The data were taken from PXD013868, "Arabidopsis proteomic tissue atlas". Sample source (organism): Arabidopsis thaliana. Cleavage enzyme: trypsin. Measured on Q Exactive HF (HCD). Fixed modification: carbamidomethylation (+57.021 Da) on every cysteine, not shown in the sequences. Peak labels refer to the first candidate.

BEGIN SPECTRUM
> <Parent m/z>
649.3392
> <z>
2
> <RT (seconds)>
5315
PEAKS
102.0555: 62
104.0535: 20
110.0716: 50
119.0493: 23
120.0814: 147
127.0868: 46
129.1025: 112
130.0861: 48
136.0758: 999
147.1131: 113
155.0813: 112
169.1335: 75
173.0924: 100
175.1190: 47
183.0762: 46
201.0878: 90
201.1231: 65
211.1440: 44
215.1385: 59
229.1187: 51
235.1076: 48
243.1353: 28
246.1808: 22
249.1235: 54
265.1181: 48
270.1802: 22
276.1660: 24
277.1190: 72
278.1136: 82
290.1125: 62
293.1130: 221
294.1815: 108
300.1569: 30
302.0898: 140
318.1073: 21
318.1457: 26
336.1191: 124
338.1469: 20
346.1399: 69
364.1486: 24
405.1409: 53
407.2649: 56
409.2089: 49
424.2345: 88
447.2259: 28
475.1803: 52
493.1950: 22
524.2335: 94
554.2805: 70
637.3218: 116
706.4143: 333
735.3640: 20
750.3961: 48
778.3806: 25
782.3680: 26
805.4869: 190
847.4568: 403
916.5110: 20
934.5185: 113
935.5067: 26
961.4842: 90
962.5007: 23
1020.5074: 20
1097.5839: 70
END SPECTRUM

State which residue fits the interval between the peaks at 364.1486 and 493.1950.
It works out to 129.0464, which fits glutamate (E) (residue mass 129.0426).

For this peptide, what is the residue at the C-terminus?
It is lysine (K).

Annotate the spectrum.
147.1131,y1 +K
407.2649,y3 +FI
706.4143,y6 +GLE
805.4869,y7 +V
934.5185,y8 +E
1097.5839,y9 +Y
201.0878,b2 +EA
364.1486,b3 +Y
493.1950,b4 +E
129.1025,y1-18
130.0861,y1-17
916.5110,y8-18
183.0762,b2-18
346.1399,b3-18
475.1803,b4-18
102.0555,a1
173.0924,a2
201.1231,EV-28 internal
215.1385,LE-28 internal
229.1187,EV internal
235.1076,AY internal
243.1353,LE internal
249.1235,EF-28 internal
265.1181,YE-28 internal
270.1802,VGL internal
277.1190,EF internal
293.1130,YE internal
300.1569,GLE internal
447.2259,GLEF internal
120.0814,imm F
136.0758,imm Y

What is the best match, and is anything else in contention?
EAYEVGLEFIK
Posterior probability: 98%
Probably co-isolated: DGYNPLLDDFK/2 at m/z 648.81, with y2 294.1815, b3 336.1191, y3 409.2089, y4 524.2335, y5 637.3218, y7 847.4568